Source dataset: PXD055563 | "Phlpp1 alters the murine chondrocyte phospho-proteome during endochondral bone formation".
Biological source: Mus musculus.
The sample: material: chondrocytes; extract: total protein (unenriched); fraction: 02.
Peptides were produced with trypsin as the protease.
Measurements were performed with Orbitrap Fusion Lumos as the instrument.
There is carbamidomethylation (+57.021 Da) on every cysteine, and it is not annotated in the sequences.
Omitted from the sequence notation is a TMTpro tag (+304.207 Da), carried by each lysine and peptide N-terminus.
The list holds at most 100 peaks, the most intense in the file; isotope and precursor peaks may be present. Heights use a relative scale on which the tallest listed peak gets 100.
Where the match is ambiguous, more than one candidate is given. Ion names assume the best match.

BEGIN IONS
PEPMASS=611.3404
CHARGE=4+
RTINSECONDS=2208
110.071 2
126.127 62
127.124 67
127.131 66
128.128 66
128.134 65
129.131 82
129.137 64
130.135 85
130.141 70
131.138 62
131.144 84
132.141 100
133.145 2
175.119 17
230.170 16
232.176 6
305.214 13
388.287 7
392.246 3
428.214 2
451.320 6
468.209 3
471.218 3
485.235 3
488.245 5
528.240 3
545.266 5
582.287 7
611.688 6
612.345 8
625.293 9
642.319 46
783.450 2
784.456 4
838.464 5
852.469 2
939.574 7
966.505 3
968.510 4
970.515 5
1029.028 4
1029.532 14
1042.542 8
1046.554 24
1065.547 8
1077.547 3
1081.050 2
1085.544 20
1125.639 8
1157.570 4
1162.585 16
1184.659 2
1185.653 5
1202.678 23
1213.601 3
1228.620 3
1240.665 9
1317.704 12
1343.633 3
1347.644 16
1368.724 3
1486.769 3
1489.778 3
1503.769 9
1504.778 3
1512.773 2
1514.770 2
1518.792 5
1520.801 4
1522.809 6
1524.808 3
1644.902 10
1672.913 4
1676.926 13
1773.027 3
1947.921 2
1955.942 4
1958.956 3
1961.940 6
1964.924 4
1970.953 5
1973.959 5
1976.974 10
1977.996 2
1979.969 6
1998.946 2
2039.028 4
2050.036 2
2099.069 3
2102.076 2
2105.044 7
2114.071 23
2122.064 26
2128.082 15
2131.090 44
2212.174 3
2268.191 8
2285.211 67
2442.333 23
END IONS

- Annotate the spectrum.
  y1 +R 175.119, y4 +PSE 488.245, y5 +G 545.266, y6 +P 642.319, y8 +QK 1202.678, y9 +D 1317.704, y11 +AD 1503.769, b1 +S 392.246, b3 +KD 939.574, b5 +AD 1125.639, b6 +D 1240.665, b7 +Q 1368.724, y4-NH3 471.218, y5-NH3 528.240, y6-NH3 625.293, y8-H2O 1184.659, y8-NH3 1185.653, precursor 2442.333, int. PGPSE 468.209, cleaved tag 305.214, reporter ion 126.127, reporter ion 127.124, reporter ion 127.131, reporter ion 128.128, reporter ion 128.134, reporter ion 129.131, reporter ion 129.137, reporter ion 130.135, reporter ion 130.141, reporter ion 131.138, reporter ion 131.144, reporter ion 132.141, reporter ion 133.145, y11 isotope 1504.778

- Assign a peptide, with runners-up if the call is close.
  SKDADDQKPGPSER
Est. probability: 99%
Alternatives: none

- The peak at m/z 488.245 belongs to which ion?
  m/z 488.245 represents y4, namely the last 4 residues (PSER), charge 1+.

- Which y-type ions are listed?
  y1, y4, y5, y6, y8, y9 and y11.